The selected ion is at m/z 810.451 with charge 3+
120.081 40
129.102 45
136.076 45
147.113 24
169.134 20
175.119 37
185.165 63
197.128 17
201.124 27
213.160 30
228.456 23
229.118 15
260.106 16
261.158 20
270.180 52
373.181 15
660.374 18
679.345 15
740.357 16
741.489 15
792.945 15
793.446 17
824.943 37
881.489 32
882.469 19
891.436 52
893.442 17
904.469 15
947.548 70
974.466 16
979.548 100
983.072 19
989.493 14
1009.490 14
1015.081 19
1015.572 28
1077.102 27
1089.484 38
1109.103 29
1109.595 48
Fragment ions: y1 +K = 147.113; y6 = 660.374; y15(2+) = 824.943; y16(2+) +L = 881.489; y18(2+) +PV = 979.548; y19(2+) +A = 1015.081; y21(2+) +GM = 1109.103; b2 +VL = 213.160; b3 +G = 270.180; y1-18 = 129.102; y15-64(2+) = 792.945; y18-64(2+) = 947.548; y19-64(2+) = 983.072; y21-64(2+) = 1077.102; a2 = 185.165; internal GMA = 260.106; internal PPQEQV = 679.345; y15-64(2+) iso1 = 793.446; y21(2+) iso1 = 1109.595
Call: VLGMAPVLGPRPPQEQVGPLM[+15.9949]VK (confidence 90%)
Mods: oxidation on M21 | Elemental formula: C109H185N29O29S2 | Monoisotopic mass: 2428.3334 Da | Bonds covered: 8 of 22 | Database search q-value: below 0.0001 | Observed mass: 2428.331 Da

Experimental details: The sample was prepared from Homo sapiens. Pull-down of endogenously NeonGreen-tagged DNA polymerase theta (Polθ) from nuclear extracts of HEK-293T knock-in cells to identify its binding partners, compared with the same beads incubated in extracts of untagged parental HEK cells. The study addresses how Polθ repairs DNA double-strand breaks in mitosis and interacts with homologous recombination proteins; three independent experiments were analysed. Recorded for this sample: strain: HEK-293T; material: nuclear extract; extract: mNeonGreen-Trap immunoprecipitation. Digested with trypsin. Setup: Orbitrap Exploris 480, HCD.